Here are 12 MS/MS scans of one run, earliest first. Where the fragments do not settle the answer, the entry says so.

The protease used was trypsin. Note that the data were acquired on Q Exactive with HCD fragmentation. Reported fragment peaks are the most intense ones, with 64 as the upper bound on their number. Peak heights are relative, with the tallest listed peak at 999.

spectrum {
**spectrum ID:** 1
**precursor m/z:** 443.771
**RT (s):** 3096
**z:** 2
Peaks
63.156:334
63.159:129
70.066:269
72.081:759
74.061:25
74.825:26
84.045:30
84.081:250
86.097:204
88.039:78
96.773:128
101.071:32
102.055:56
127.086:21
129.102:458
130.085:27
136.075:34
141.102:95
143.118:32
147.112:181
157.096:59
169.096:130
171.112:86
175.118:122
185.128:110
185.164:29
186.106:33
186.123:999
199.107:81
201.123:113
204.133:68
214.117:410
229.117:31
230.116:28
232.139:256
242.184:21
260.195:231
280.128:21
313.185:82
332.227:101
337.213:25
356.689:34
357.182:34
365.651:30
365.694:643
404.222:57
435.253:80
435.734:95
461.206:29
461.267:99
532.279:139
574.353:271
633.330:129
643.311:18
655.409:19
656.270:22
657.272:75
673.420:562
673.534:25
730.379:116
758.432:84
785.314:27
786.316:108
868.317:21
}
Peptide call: NVVLEK(+57.02)K (0.75)
Identified fragments:
186.123,a2+
72.081,imm V
673.420,y5+
129.102,y1-H2O+
214.117,b2+
574.353,y4+
84.081,imm K-NH3
86.097,imm L/I
147.112,y1+
332.227,y2+
461.267,y3+
313.185,b3+
435.253,precursor-NH3++
102.055,imm E
84.045,imm E-H2O
130.085,y1-NH3+
337.213,y5++
655.409,y5-H2O+

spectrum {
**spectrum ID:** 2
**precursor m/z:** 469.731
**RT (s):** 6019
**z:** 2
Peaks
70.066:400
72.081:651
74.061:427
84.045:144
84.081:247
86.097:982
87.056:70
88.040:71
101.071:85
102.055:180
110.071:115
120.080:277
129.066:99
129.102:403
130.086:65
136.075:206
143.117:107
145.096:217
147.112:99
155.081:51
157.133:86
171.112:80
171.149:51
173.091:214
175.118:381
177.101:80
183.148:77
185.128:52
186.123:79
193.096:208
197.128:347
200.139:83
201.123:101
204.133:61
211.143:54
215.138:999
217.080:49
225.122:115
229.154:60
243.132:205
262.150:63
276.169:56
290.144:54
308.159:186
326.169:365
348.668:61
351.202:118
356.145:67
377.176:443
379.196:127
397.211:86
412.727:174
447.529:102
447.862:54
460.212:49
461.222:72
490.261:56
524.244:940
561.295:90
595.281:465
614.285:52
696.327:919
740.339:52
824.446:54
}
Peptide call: EITAFSDR (0.99)
Calculated mass: 937.4505 Da
Peptide ends: one end was not made by the enzyme
Order not shown by the fragments: E1-I2
Identified fragments:
215.138,a2+
86.097,imm L/I
524.244,y4+
696.327,y6+
595.281,y5+
377.176,y3+
74.061,imm T
175.118,y1+
326.169,b3-H2O+
120.080,imm F
145.096,internal-TA-CO
173.091,internal-TA
243.132,b2+
102.055,a1+
84.045,imm E-H2O
225.122,b2-H2O+
397.211,b4-H2O+
461.222,precursor-NH3++
88.040,imm D
348.668,y6++
290.144,y2+
155.081,internal-TA-H2O

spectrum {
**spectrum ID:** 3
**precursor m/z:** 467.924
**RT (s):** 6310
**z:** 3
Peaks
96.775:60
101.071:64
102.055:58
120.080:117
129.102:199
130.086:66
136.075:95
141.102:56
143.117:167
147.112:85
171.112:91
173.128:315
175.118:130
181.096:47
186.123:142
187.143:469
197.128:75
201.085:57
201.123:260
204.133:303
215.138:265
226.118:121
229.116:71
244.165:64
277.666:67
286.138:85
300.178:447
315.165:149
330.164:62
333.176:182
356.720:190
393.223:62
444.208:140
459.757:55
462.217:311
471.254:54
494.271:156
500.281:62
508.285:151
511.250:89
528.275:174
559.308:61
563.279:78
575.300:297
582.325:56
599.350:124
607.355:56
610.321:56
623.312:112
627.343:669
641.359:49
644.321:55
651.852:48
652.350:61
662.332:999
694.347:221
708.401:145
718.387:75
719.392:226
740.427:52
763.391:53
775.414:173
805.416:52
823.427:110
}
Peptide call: VGK(+57.02)EGVISLEEGK (0.35) / (+57.02)-VGKEGVISLEEGK (0.30) / VGKE(+57.02)GVISLEEGK (0.10)
Same sequence; the site is what is uncertain.
Identified fragments (top candidate):
662.332,y6+
627.343,b6+
173.128,internal-IS-CO
462.217,y4+
204.133,y2+
575.300,y5+
201.123,internal-IS
129.102,a2+
333.176,y3+
528.275,b5+
775.414,y7+
315.165,y3-H2O+
186.123,y2-H2O+
444.208,y4-H2O+
599.350,a6+
511.250,b5-NH3+
286.138,internal-EGV
147.112,y1+
130.086,y1-NH3+
500.281,a5+
330.164,internal-SLE
652.350,y12++ M+1
102.055,imm E
610.321,b6-NH3+
644.321,y6-H2O+
471.254,b4+
740.427,b7+
651.852,y12++

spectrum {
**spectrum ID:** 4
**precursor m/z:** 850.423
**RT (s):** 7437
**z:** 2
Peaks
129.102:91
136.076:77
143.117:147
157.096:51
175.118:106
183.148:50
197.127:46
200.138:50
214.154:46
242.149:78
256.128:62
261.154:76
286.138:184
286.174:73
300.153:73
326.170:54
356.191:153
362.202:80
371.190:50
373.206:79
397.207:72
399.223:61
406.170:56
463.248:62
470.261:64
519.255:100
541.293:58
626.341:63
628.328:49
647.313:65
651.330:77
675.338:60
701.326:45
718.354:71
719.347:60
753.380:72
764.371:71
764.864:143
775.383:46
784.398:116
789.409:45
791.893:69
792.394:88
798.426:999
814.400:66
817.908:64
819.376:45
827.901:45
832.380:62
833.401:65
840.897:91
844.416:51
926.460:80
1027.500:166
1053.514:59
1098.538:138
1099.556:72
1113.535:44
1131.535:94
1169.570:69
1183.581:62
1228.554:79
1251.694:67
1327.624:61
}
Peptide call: ATTVVDGLEGQ(+0.98)PASPEK (0.85)
Calculated mass: 1698.8312 Da
Order not shown by the fragments: A1-T2, T3-V4, G7-E9, G10-Q11, A13-S14, P15-K17
Identified fragments:
129.102,y1-H2O+
1228.554,y12+
373.206,b4+
764.371,y15++
1169.570,b12+
814.400,y8+
256.128,b3-H2O+
1327.624,b14+
628.328,y6+
1113.535,y11+

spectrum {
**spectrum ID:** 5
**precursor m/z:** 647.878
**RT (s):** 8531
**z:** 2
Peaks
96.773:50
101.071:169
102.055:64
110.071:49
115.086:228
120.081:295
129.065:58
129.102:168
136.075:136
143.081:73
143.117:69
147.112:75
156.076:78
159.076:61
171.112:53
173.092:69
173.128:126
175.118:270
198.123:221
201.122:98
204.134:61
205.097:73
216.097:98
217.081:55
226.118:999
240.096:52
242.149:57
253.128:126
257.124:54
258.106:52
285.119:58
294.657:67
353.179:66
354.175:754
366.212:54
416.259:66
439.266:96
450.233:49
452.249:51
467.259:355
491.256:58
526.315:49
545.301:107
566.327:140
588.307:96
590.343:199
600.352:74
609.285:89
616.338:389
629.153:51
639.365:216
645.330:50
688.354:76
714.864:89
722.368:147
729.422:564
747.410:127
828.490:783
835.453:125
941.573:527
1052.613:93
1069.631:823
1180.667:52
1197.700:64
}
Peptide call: PQQIVIAEQLR (0.99)
Calculated mass: 1293.7405 Da
Peptide ends: one end was not made by the enzyme
Order not shown by the fragments: Q9-L10
Identified fragments:
226.118,b2+
1069.631,y9+
828.490,y7+
354.175,b3+
729.422,y6+
941.573,y8+
616.338,y5+
467.259,b4+
175.118,y1+
198.123,a2+
639.365,precursor-NH3++
590.343,y10-H2O++
101.071,imm Q
566.327,b5+
545.301,y4+
439.266,a4+
1052.613,y9-NH3+
416.259,y3+
1197.700,y10+
102.055,imm E
242.149,internal-QI
257.124,internal-QQ
258.106,internal-EQ
240.096,internal-EQ-H2O
1180.667,y10-NH3+
526.315,y9-H2O++
450.233,b4-NH3+

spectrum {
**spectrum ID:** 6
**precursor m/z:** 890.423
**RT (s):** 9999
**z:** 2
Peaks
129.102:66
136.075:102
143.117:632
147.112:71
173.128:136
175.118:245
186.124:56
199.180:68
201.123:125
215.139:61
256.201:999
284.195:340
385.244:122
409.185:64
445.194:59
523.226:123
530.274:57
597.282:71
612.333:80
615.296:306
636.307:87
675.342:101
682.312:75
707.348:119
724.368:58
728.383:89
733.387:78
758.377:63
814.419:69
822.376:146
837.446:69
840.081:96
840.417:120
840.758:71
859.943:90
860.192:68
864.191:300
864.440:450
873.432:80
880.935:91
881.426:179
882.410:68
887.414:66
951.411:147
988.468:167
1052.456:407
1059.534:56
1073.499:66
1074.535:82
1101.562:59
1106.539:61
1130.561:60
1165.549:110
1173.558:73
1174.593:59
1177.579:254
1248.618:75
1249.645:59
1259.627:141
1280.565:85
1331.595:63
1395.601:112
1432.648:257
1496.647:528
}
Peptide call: (+57.02)-LLTDDITEDALNSM(+15.99)R (0.60)
Identified fragments:
256.201,a2+
143.117,a1+
1496.647,y13+
1052.456,y9+
284.195,b2+
615.296,b5+
1432.648,y13-CH4SO+
175.118,y1+
988.468,y9-CH4SO+
951.411,y8+
822.376,y7+
523.226,y4+
385.244,b3+
707.348,y6+
1395.601,y12+
1165.549,y10+
728.383,b6+
636.307,y5+
1280.565,y11+
597.282,b5-H2O+
1073.499,b9+
887.414,y8-CH4SO+
409.185,y3+
1331.595,y12-CH4SO+
758.377,y7-CH4SO+
215.139,internal-LT
445.194,internal-LTDD

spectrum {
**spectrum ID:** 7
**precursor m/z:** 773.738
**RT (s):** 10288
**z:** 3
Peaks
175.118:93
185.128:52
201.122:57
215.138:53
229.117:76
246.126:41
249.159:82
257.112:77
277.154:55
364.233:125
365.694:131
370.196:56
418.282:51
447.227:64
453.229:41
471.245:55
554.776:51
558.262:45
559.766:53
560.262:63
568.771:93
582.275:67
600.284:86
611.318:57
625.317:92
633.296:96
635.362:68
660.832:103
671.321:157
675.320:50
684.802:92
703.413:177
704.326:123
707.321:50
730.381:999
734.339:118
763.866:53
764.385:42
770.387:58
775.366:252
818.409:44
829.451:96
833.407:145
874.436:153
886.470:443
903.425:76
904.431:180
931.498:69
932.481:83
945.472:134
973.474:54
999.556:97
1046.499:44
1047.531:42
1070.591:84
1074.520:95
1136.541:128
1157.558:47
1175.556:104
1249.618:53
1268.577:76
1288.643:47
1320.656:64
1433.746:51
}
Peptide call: C(+57.02)LNGLK(+57.02)ETYIALGVPTQSAAR (0.30) / C(+57.02)LNGLKE(+57.02)TYIALGVPTQSAAR (0.05)
Same sequence; the site is what is uncertain.
Identified fragments (top candidate):
730.381,y7+
886.470,y9+
945.472,a8+
365.694,y7++
1136.541,b9+
660.832,b11++
999.556,y10+
829.451,y8+
568.771,b9++
175.118,y1+
625.317,b10++
1070.591,y11+
249.159,internal-YI-CO
1320.656,b11+
560.262,b9-NH3++
277.154,internal-YI
973.474,b8+
559.766,b9-H2O++
1249.618,b10+
185.128,internal-IA
1433.746,b12+
246.126,a2+

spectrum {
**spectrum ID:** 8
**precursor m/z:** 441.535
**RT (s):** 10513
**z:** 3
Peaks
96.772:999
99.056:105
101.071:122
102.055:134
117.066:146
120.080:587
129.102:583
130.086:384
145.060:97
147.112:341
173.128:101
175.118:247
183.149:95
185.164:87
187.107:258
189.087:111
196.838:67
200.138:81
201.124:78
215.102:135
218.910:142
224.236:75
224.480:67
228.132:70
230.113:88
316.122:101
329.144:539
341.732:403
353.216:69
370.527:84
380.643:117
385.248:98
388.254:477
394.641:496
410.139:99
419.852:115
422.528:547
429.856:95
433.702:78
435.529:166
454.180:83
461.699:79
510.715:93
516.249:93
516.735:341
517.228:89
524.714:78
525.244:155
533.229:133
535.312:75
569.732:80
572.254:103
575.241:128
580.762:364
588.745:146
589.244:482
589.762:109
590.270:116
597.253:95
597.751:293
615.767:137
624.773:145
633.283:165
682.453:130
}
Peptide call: GSEFTVEFLQK with a calcium ion in place of two protons (+37.947 Da) (unlocalised) (0.90)
Identified fragments:
120.080,imm F
129.102,y1-H2O+
422.528,y10+++
388.254,y3+
130.086,y1-NH3+
580.762,y9-H2O++
516.735,y8-NH3++
147.112,y1+
435.529,precursor-H2O+++
633.283,y10++
525.244,y8++
117.066,a2+
624.773,y10-NH3++
102.055,imm E
101.071,imm Q
589.762,y9++
145.060,b2+
516.249,y8-H2O++
535.312,y4+

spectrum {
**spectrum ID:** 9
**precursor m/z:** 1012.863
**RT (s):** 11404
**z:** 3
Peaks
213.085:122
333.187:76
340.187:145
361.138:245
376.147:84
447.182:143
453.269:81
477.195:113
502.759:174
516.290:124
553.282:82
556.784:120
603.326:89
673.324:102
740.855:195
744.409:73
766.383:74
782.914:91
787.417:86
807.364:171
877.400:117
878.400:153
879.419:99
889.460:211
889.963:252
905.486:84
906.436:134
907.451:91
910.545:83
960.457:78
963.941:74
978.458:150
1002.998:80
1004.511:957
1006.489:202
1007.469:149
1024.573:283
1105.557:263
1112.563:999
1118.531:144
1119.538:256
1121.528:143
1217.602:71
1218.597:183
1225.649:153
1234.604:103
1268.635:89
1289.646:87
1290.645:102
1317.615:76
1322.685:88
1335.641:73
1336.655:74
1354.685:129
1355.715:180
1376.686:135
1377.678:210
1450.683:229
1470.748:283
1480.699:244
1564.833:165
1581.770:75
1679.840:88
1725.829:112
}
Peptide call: KGAAVVLEAANPAYDPIELPAEQVEVQGR with an M+2 precursor (0.90)
Calculated mass: 3033.5771 Da
Order not shown by the fragments: K1-N11, P12-Y14, P16-I17, P20-R29
Identified fragments:
1112.563,y10+
1024.573,b11+
1470.748,b15+
1355.715,b14+
1564.833,y14+
1225.649,y11+
340.187,internal-PIE
447.182,internal-PAYD
1354.685,y12+
556.784,y10++
782.914,y14++
1679.840,y15+
376.147,internal-YDP
453.269,internal-PIEL

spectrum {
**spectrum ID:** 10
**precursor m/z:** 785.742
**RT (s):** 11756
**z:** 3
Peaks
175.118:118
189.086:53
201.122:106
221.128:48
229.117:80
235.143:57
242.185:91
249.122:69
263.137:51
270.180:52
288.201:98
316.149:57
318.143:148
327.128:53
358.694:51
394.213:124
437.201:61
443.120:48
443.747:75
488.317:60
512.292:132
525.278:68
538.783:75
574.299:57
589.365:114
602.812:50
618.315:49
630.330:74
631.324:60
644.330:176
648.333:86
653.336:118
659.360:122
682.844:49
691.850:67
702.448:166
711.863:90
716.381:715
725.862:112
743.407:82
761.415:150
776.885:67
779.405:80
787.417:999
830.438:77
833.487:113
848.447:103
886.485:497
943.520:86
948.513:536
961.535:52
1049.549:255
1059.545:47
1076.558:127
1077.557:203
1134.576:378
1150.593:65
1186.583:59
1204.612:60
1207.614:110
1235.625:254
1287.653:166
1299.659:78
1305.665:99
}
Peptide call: EVYK(+58.01)ALSIDAGTYVAGFSHLR (0.35)
Identified fragments:
787.417,y7+
716.381,y6+
886.485,y8+
1049.549,y9+
512.292,y4+
394.213,y7++
659.360,y5+
175.118,y1+
1207.614,y11+
201.122,a2+
288.201,y2+
229.117,b2+
443.747,y8++
525.278,y9++
1150.593,y10+
316.149,internal-SID
235.143,internal-VY-CO
358.694,y6++
263.137,internal-VY

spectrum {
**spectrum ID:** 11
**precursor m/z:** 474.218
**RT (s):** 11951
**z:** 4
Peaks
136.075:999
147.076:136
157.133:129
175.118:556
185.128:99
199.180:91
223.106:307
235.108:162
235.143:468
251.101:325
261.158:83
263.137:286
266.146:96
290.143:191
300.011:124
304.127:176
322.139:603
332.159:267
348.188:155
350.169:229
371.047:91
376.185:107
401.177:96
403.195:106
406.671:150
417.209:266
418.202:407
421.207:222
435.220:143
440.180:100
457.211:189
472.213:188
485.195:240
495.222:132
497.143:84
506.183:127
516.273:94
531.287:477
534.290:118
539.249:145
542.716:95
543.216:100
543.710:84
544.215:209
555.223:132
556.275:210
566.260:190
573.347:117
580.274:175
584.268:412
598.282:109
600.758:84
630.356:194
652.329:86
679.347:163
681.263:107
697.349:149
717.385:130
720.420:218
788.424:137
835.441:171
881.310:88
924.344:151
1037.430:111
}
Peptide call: YVSYALLAGDASVLQDR, carrying an iron(III) ion in place of three protons (+52.911 Da) at an undetermined site (0.90)
Identified fragments:
136.075,imm Y
322.139,internal-SYA
175.118,y1+
531.287,y4+
235.143,a2+
584.268,b5+
418.202,y3+
251.101,internal-SY
223.106,internal-SY-CO
263.137,b2+
332.159,b3-H2O+
350.169,b3+
421.207,internal-VSYA
556.275,a5+
630.356,y5+
290.143,y2+
566.260,b5-H2O+
304.127,internal-SYA-H2O
679.347,b6-H2O+
235.108,internal-YA
348.188,internal-YAL
697.349,b6+
435.220,internal-SYAL
788.424,y7+
495.222,b4-H2O+
717.385,y6+
157.133,internal-AL-CO
543.216,y10++ M+1
185.128,internal-AL
266.146,y4++
401.177,y3-NH3+
542.716,y10++

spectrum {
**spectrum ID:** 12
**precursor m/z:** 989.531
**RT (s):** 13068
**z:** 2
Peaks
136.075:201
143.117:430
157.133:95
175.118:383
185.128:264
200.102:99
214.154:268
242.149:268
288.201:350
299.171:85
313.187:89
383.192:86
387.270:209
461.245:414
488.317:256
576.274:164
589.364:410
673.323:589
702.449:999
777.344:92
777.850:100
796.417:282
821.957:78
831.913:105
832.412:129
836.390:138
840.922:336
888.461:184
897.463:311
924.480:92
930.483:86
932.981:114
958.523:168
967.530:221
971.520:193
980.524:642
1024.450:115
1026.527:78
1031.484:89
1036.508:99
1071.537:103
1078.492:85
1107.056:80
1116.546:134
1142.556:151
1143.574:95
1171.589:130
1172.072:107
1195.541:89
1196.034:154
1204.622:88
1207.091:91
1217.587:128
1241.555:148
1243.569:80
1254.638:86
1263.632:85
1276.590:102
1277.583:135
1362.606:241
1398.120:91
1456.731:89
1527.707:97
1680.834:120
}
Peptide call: LALKTSFTGED(-18.01)MLTTVLR (0.25) / LALKTSFTGE(-18.01)DMLTTVLR (0.20) / LALKT(-18.01)SFTGEDMLTTVLR (0.15) / LALKTSFT(-18.01)GEDMLTTVLR (0.15)
Same sequence; the site is what is uncertain.
Identified fragments (top candidate):
702.449,y6+
980.524,precursor-H2O++
589.364,y5+
175.118,y1+
288.201,y2+
840.922,y15++
897.463,y16++
185.128,b2+
488.317,y4+
387.270,y3+
888.461,y16-H2O++
832.412,y15-NH3++
932.981,y17++
157.133,a2+
924.480,y17-NH3++